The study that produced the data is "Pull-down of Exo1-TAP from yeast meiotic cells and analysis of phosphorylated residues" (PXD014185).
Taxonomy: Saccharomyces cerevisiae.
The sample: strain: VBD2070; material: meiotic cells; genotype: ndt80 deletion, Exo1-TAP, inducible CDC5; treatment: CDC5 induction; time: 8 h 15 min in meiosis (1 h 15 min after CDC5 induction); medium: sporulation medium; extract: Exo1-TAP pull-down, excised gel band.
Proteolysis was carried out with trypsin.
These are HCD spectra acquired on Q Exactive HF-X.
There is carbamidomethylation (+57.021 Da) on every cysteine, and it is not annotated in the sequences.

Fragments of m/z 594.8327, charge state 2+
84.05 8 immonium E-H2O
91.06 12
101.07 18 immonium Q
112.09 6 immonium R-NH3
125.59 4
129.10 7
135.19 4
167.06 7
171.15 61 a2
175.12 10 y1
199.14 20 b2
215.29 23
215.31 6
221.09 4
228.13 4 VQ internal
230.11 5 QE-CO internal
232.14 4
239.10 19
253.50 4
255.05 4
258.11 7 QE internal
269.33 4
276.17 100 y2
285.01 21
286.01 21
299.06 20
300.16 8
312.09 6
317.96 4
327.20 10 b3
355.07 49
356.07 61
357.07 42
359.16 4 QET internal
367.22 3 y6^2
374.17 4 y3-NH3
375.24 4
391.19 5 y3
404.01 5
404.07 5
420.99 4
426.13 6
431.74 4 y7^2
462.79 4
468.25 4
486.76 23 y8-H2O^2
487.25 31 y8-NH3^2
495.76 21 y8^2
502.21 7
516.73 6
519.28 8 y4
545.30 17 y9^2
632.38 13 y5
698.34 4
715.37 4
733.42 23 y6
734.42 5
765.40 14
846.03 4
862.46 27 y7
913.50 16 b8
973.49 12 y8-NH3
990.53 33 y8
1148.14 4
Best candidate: VVQETLKDTR (very high, 99%)
PTMs: none | Molecular formula: C50H89N15O18 | Matched intensity: 55% | Backbone bonds with an ion: 9 of 9 | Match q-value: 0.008 | Protein match: Exodeoxyribonuclease 1 (EXO1, P39875) | Protein's organism: Saccharomyces cerevisiae | Measured neutral mass: 1187.651 Da | Termini: one end was not made by the enzyme | Order taken from the database: none